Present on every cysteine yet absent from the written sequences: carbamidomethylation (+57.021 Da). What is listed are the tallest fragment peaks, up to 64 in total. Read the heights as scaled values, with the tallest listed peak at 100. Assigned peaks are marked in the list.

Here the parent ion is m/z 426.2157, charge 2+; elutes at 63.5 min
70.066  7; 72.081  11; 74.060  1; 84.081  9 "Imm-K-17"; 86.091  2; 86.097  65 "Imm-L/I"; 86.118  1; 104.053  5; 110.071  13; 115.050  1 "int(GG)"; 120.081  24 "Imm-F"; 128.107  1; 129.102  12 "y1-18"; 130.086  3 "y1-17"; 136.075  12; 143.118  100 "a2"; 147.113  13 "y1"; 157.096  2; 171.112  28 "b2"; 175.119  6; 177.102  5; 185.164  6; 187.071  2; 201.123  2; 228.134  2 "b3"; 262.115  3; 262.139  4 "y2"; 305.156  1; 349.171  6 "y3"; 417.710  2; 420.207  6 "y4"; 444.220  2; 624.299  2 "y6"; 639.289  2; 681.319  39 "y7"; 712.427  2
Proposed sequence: GLGGFASDK
ID confidence: 99%
Mods: none | Calculated monoisotopic mass: 850.4185 Da | Intensity explained: 78% | Bonds covered: 6 of 8 | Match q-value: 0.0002 | Precursor neutral mass: 850.417 Da

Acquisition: Proteolysis was carried out with trypsin. Note that the instrument was Q Exactive.